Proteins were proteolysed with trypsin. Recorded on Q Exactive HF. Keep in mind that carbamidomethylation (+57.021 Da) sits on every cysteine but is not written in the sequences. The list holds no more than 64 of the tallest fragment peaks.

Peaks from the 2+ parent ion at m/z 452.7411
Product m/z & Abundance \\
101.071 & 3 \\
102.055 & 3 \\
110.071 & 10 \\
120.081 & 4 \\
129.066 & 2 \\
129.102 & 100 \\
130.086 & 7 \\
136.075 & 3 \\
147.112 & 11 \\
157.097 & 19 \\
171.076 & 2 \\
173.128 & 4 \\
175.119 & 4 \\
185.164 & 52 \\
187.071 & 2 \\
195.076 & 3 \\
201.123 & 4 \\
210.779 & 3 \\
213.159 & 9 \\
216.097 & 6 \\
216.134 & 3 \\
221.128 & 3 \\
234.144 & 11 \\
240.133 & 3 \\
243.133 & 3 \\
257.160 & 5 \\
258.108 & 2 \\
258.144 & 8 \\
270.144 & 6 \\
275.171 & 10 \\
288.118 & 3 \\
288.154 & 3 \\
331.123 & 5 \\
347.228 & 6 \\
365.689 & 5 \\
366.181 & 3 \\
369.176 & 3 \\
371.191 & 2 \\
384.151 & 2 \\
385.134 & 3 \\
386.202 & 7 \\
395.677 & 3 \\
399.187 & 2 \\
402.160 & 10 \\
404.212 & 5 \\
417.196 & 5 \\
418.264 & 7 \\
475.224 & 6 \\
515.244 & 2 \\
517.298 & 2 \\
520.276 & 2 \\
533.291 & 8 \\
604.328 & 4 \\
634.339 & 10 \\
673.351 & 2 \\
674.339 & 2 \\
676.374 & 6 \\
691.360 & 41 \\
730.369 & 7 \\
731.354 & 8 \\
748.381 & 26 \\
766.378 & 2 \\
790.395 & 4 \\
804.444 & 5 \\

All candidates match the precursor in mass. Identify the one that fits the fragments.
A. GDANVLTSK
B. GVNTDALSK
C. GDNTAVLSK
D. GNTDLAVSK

B fits best. Ion types: b and y; matched: 2 for A, 8 for B, 3 for C and 2 for D.

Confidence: 99%
Annotation: a2 129.102, y1-NH3 130.086, y1 147.112, b2 157.097, internal DA 187.071, y4-NH3++ 201.123, internal NT 216.097, y2-H2O 216.134, y2 234.144, y5-H2O++ 258.144, internal TDA 288.118, internal NTD 331.123, y3 347.228, y7-H2O++ 365.689, y7-NH3++ 366.181, internal NTDA 402.160, y4 418.264, y5 533.291, y6 634.339, y7-H2O 730.369, y7-NH3 731.354, y7 748.381
Probable co-eluting peptide: VISSIEQK (2+), giving b2 213.159, y2 275.171, y3 404.212, y4 517.298, y5 604.328, y6 691.360, y7 804.444